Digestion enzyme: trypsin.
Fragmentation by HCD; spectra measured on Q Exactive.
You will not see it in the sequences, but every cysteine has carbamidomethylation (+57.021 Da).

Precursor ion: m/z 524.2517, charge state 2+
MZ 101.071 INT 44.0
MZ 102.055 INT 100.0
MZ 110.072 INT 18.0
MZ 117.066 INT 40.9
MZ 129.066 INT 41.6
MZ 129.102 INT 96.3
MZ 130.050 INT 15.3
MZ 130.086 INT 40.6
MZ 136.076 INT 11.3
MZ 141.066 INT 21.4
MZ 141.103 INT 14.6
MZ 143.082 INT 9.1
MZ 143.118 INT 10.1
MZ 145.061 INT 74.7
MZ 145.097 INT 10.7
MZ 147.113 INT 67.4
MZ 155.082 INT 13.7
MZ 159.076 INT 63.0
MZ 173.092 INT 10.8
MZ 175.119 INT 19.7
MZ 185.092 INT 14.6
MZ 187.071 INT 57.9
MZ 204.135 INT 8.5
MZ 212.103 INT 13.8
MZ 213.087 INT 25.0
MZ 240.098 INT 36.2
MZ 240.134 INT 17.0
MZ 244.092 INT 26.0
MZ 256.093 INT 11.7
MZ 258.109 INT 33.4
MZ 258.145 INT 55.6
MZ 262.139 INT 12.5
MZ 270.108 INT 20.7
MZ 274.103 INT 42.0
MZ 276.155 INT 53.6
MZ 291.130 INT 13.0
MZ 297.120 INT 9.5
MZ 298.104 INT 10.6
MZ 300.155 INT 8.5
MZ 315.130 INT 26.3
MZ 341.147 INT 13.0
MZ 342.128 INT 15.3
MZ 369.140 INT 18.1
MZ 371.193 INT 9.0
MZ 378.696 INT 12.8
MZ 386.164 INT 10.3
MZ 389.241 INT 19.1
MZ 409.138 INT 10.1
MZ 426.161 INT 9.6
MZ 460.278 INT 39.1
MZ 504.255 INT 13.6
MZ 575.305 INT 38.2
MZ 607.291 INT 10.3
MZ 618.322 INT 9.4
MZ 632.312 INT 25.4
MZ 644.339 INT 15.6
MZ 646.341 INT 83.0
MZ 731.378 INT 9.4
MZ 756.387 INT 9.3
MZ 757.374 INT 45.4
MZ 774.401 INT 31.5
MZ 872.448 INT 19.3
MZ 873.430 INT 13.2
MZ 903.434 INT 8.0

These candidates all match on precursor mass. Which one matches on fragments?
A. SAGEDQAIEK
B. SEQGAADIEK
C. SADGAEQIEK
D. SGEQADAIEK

Best fit: D
Matched ions (b and y): 5 for A, 5 for B, 7 for C and 10 for D.

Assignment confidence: 0.99
Assigned peaks:
| m/z | ion |
|---|---|
| 101.071 | imm(Q) |
| 102.055 | imm(E) |
| 117.066 | a2 |
| 129.102 | y1-H2O |
| 130.086 | y1-NH3 |
| 145.061 | b2 |
| 147.113 | y1 |
| 256.093 | b3-H2O |
| 258.109 | internal ADA |
| 258.145 | y2-H2O |
| 274.103 | b3 |
| 276.155 | y2 |
| 297.120 | internal GEQ-H2O |
| 300.155 | internal DAI |
| 315.130 | internal GEQ |
| 371.193 | internal ADAI |
| 378.696 | y7-H2O 2+ |
| 386.164 | internal GEQA |
| 389.241 | y3 |
| 460.278 | y4 |
| 575.305 | y5 |
| 646.341 | y6 |
| 756.387 | y7-H2O |
| 757.374 | y7-NH3 |
| 774.401 | y7 |
| 903.434 | y8 |